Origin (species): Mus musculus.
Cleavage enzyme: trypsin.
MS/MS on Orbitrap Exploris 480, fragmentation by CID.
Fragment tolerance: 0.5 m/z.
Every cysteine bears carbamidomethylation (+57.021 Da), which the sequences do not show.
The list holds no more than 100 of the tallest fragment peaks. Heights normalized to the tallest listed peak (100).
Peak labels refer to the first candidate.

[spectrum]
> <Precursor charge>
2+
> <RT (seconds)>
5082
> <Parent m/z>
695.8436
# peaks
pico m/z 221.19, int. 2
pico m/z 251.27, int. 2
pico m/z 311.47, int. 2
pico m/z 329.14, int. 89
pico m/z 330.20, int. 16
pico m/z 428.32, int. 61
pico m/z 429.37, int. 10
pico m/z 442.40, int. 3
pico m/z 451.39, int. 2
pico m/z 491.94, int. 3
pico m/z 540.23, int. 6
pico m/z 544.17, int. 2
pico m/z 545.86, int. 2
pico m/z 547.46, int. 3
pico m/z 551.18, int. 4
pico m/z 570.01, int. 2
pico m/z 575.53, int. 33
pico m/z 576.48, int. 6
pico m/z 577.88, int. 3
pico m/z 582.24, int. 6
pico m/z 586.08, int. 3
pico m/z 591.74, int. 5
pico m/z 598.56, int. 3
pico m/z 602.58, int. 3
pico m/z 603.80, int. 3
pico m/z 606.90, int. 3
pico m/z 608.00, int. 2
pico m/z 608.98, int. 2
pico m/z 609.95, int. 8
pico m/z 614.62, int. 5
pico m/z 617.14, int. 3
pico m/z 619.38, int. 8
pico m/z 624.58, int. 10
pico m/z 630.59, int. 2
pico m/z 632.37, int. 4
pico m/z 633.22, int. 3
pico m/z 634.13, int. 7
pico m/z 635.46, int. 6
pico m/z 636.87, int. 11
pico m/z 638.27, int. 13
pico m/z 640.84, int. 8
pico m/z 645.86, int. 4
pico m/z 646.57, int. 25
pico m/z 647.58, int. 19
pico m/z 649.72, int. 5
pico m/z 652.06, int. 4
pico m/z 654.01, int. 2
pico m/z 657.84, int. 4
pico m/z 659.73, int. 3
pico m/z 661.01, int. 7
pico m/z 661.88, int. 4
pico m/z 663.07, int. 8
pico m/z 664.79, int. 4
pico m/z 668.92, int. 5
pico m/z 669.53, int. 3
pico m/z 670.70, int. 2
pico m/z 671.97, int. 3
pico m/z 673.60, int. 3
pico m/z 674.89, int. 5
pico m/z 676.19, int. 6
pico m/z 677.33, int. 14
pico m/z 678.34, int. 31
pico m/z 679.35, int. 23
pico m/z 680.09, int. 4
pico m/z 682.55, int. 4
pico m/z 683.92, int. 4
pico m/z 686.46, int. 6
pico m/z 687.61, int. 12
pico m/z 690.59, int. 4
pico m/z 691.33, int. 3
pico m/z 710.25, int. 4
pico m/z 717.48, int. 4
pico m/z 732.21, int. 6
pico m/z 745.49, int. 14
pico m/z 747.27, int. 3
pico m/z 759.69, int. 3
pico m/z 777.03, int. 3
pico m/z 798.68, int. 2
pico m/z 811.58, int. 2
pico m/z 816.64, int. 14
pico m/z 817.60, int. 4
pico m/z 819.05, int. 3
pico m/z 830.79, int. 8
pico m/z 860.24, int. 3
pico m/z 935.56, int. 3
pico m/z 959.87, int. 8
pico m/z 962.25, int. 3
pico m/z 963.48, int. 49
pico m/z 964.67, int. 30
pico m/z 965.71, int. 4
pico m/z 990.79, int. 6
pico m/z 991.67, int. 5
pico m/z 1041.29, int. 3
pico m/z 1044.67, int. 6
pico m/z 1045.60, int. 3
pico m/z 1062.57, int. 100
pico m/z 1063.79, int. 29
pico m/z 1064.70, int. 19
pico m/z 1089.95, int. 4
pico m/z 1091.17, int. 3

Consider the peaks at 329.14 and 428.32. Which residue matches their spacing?
For a gap of 99.18, the match is valine (V), with residue mass 99.07.

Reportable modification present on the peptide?
Nope.

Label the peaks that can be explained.
329.14 y3+ +PGR | 428.32 y4+ +V | 575.53 y5+ +F | 646.57 y6+ +A | 759.69 y7+ +L | 830.79 y8+ +A | 632.37 b5+ | 745.49 b6+ +L | 816.64 b7+ +A | 963.48 b8+ +F | 1062.57 b9+ +V | 1044.67 b9-H2O+ | 429.37 y4+ isotope | 576.48 y5+ isotope | 817.60 b7+ isotope | 964.67 b8+ isotope | 1045.60 b9-H2O+ isotope

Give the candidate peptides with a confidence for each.
DWVCALAFVPGR (confidence 0.99)

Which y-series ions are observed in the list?
y3, y4, y5, y6, y7 and y8.

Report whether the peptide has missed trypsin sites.
None present.

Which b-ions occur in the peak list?
b5, b6, b7, b8 and b9.

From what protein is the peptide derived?
Kinesin-like protein KIF21B (Kif21b, Q9QXL1), residues 1548 to 1559.